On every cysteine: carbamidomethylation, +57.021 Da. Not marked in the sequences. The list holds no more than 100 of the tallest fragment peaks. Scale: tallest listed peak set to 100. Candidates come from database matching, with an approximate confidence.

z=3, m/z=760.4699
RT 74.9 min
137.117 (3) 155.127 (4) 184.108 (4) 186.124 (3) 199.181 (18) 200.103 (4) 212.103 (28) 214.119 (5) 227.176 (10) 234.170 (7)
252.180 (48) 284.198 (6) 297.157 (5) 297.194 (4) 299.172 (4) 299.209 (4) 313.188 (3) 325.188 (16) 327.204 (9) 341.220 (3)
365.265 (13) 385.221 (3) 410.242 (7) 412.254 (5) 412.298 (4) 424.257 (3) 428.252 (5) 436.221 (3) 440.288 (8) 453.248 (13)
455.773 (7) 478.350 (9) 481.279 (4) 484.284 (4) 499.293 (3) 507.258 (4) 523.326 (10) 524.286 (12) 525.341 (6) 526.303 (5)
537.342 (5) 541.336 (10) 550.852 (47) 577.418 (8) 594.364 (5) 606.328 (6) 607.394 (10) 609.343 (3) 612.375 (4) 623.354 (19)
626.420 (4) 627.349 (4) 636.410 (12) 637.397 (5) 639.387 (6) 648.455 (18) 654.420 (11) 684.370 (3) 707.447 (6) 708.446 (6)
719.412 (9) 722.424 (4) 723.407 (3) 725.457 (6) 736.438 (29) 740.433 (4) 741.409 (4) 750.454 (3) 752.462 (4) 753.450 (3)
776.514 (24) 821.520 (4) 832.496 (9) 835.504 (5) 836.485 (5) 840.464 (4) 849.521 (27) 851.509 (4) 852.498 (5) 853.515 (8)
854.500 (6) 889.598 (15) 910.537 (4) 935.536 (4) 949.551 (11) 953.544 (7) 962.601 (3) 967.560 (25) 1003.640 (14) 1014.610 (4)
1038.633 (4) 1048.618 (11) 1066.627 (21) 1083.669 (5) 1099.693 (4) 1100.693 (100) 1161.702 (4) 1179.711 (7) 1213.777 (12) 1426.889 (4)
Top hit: LLGGVTIAQGGVLPNIQAVLLPK(+8) - 99%
Chemical formula: C99[13C]6H183N25[15N]2O28 | Monoisotopic mass: 2278.3868 Da | Precursor mass error: +0.5 ppm | Intensity explained: 72% | Bond coverage: 22 of 22 | Observed mass: 2278.388 Da
What each peak is: 137.117 is y1-H2O, 155.127 is y1, 184.108 is int. PN-CO, 199.181 is a2, 200.103 is int. AQ, 212.103 is int. PN, 214.119 is int. GGV, 227.176 is b2, 234.170 is y2-H2O, 252.180 is y2, 284.198 is b3, 299.172 is int. QAV, 313.188 is int. IAQ, 325.188 is int. LPN, 327.204 is int. LGGV, 341.220 is b4, 365.265 is y3, 412.254 is int. IQAV, 424.257 is int. VLPN, 440.288 is b5, 453.248 is int. PNIQ, 478.350 is y4, 523.326 is b6-H2O, 524.286 is int. PNIQA, 541.336 is b6, 550.852 is y10++, 577.418 is y5, 607.394 is y11++, 623.354 is int. PNIQAV, 636.410 is b7-H2O, 648.455 is y6, 654.420 is b7, 707.447 is b8-H2O, 725.457 is b8, 776.514 is y7, 835.504 is b9-H2O, 836.485 is b9-NH3, 853.515 is b9, 889.598 is y8, 910.537 is b10, 949.551 is b11-H2O, 967.560 is b11, 1003.640 is y9, 1038.633 is a12, 1048.618 is b12-H2O, 1066.627 is b12, 1083.669 is y22++, 1100.693 is y10, 1161.702 is b13-H2O, 1179.711 is b13, 1213.777 is y11, 1426.889 is y14

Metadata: Species of origin: Homo sapiens. The study asks how the stress granule nucleator G3BP1 partitions mRNAs and proteins under arsenite-induced oxidative stress in prostate cancer PC-3 cells. For proteomics, APEX proximity labelling compared heavy SILAC cells expressing APEX-G3BP1 with light SILAC cells expressing empty APEX vector, with or without arsenite. Biotinylated proteins were pulled down with streptavidin and the light and heavy samples were mixed per run. The sample: strain: PC-3; material: cells; extract: streptavidin pull-down of APEX-biotinylated proteins; silac mix: light empty-vector APEX control and heavy APEX-G3BP1. Proteins were proteolysed with trypsin. Fragmentation was carried out by HCD, with Orbitrap Fusion Lumos as the instrument.